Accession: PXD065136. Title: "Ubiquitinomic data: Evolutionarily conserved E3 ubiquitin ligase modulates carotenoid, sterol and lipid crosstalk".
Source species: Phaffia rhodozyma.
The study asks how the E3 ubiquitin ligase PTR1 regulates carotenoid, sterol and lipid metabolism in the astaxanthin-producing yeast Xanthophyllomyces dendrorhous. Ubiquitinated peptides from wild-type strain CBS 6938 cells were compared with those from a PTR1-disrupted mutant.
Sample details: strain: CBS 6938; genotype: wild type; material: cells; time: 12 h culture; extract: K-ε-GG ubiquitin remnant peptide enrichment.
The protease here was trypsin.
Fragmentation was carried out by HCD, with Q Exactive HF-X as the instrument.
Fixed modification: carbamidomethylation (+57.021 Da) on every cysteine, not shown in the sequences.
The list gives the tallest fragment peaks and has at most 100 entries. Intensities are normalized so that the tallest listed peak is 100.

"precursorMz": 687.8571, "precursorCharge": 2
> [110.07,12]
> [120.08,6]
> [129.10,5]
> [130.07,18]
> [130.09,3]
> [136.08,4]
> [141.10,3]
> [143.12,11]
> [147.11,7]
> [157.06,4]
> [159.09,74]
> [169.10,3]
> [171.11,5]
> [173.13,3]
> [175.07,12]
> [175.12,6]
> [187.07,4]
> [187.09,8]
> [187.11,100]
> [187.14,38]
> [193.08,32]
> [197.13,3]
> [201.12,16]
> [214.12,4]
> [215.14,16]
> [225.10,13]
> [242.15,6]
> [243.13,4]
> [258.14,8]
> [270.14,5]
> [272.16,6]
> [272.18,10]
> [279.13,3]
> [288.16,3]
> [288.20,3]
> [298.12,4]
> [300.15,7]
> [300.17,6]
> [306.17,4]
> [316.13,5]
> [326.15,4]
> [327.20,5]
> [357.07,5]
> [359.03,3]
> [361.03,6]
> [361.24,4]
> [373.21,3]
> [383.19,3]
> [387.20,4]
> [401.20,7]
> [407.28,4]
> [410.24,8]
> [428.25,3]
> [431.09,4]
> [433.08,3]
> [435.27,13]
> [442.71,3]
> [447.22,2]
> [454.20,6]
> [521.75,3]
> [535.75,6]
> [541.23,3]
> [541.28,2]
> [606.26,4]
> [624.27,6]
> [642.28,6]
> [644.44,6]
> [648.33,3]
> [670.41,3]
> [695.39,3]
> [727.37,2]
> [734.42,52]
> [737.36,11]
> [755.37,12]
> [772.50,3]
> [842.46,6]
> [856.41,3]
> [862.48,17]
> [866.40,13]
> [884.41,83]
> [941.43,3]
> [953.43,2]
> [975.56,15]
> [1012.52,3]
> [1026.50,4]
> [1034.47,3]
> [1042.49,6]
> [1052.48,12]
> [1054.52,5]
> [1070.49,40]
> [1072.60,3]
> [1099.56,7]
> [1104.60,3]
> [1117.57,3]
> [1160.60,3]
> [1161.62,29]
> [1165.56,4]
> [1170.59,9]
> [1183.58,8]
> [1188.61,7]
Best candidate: ALLHPYFSTSAPA, probable
Mods: none
Molecular formula: C65H95N15O18
Error: +1.2 ppm
Share of listed intensity explained: 19%
Bonds covered: 5 of 12
Protein match: Cyclin-dependent kinase 1 (A0A0F7SUX0)
Residues: 283-295
Taxon: Phaffia rhodozyma
Observed mass: 1373.700 Da
Order not shown by the fragments: A1-H4, P5-Y6, S8-S10, P12-A13
Peak identities:
- imm(H), 110.07
- imm(F), 120.08
- imm(Y), 136.08
- y2-18, 169.10
- y2, 187.11
- y3, 258.14
- a4, 407.28
- b4, 435.27
- b6, 695.39
- b7, 842.46
- b9-18, 1012.52
- b10-18, 1099.56
- b10, 1117.57
- a11, 1160.60
- b11-18, 1170.59
- b11, 1188.61
Likely co-fragmented peptide: TLGELQPSYVIR (2+), giving y1 175.12, b2 215.14, b3 272.16, y2 288.20, b4 401.20, y6 734.42, y7 862.48, y8 975.56, y9 1104.60, y10 1161.62